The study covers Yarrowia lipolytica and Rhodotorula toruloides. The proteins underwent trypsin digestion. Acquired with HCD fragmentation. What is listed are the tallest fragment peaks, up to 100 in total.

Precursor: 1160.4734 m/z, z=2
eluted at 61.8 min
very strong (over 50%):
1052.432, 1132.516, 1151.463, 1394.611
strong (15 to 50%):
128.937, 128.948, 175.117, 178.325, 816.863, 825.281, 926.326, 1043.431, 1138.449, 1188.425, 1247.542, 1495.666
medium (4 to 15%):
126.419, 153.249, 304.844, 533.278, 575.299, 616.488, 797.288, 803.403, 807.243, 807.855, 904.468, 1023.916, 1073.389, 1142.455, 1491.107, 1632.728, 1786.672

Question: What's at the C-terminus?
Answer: Arginine (R)

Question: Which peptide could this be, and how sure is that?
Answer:
- TDGGC(nem)EHTFDC(nem)TGNVQVMR 0.99

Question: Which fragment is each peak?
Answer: y1 +R at 175.117; y4 +QVM at 533.278; y7 +GNV at 803.403; y8 +T at 904.468; y9 +C(nem) at 1132.516; y10 +D at 1247.542; y11 +F at 1394.611; y12 +T at 1495.666; y13 +H at 1632.728; y13 2+ at 816.863; y16 2+ +GC(nem)E at 1023.916; y17 2+ +G at 1052.432; b7 at 825.281; b8 +T at 926.326; b9 +F at 1073.389; b10 +D at 1188.425; y13-H2O 2+ at 807.855; y17-H2O 2+ at 1043.431; a7 at 797.288; p-H2O 2+ at 1151.463

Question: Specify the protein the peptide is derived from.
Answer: S-(hydroxymethyl)glutathione dehydrogenase (RHTO0S_08e01442g, A0A061B927, Rhodotorula toruloides), residues 263 to 281 (not unique: other genes encoding it, 2).

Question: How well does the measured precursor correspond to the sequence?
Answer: With a calculated m/z of 1160.4750, the error comes to -1.4 ppm.